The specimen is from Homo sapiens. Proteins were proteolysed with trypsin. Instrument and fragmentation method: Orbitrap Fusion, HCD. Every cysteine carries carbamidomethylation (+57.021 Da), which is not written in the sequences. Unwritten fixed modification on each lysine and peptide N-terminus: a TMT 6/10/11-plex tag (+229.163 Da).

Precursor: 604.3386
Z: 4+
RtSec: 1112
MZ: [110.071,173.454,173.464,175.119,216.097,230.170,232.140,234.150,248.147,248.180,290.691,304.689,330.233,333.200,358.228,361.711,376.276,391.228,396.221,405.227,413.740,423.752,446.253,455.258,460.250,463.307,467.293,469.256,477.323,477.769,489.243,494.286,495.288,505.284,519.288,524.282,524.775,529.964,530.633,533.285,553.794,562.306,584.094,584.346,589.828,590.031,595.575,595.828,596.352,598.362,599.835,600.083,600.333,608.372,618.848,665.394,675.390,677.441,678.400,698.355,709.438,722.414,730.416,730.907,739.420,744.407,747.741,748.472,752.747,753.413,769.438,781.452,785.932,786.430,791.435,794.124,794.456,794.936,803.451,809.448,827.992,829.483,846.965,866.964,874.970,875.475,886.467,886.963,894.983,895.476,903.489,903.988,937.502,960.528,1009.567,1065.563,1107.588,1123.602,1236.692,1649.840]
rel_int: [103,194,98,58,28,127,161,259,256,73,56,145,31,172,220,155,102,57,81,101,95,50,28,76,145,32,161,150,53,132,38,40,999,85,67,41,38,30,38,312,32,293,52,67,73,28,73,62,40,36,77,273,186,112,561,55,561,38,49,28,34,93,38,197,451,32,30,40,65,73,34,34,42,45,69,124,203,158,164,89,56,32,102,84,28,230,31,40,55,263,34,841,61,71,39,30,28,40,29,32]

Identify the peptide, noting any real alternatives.
QHLGGSQQLLNYKQEGR
Certainty: 99%
Other candidates: -

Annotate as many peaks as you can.
mz,ion
175.119,y(1) +R
232.140,y(2) +G
489.243,y(4) +QE
423.752,y(5)^2 +K
1009.567,y(6) +Y
505.284,y(6)^2
1123.602,y(7) +N
562.306,y(7)^2
1236.692,y(8) +L
618.848,y(8)^2
675.390,y(9)^2 +L
739.420,y(10)^2 +Q
803.451,y(11)^2 +Q
846.965,y(12)^2 +S
875.475,y(13)^2 +G
903.988,y(14)^2 +G
960.528,y(15)^2 +L
358.228,b(1) +Q
495.288,b(2) +H
248.147,b(2)^2
608.372,b(3) +L
304.689,b(3)^2
665.394,b(4) +G
333.200,b(4)^2
722.414,b(5) +G
361.711,b(5)^2
809.448,b(6) +S
405.227,b(6)^2
937.502,b(7) +Q
469.256,b(7)^2
1065.563,b(8) +Q
533.285,b(8)^2
589.828,b(9)^2 +L
553.794,y(7)-17^2
730.416,y(10)-18^2
730.907,y(10)-17^2
794.936,y(11)-17^2
866.964,y(13)-17^2
894.983,y(14)-18^2
895.476,y(14)-17^2
791.435,b(6)-18
396.221,b(6)-18^2
460.250,b(7)-18^2
524.282,b(8)-18^2
524.775,b(8)-17^2
330.233,a(1)
467.293,a(2)
781.452,a(6)
599.835,p-18^4
600.083,p-17^4
216.097,internal SQ
110.071,immonium H
230.170,intact tag
600.333,p-17^4 13C

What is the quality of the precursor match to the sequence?
Against the calculated m/z of 604.3381, the error is +0.9 ppm.

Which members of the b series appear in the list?
b1, b2, b3, b4, b5, b6, b7, b8 and b9.

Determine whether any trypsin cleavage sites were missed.
The count is 1, after K13.